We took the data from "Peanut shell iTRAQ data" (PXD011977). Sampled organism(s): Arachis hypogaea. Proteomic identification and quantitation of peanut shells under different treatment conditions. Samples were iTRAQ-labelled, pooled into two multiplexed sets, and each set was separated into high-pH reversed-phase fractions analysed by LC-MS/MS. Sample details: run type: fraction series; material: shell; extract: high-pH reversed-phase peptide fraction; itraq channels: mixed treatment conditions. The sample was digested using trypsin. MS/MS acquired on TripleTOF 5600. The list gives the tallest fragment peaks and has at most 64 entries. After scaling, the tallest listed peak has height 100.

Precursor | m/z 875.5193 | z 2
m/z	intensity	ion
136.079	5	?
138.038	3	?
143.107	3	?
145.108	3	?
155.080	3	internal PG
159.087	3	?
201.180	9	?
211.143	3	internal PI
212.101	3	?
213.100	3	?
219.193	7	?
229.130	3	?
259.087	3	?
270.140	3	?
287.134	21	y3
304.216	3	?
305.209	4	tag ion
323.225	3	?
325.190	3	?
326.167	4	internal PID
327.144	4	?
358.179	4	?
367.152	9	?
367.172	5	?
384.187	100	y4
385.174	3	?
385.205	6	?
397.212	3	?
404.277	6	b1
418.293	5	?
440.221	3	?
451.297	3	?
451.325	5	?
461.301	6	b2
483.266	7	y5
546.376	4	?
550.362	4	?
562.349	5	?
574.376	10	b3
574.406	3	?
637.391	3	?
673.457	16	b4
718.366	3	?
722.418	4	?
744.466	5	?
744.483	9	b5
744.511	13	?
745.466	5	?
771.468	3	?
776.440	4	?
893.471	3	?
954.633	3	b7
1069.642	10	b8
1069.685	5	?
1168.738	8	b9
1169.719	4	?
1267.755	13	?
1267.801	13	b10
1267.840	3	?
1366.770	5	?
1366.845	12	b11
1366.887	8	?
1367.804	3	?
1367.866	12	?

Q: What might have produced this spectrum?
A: [iTRAQ8plex]-VGLVAPIDVVVPPGN, probability 0.99

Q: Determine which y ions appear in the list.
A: y3, y4 and y5.

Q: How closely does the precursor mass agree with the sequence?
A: The expected m/z is 875.5244, making the error -5.9 ppm.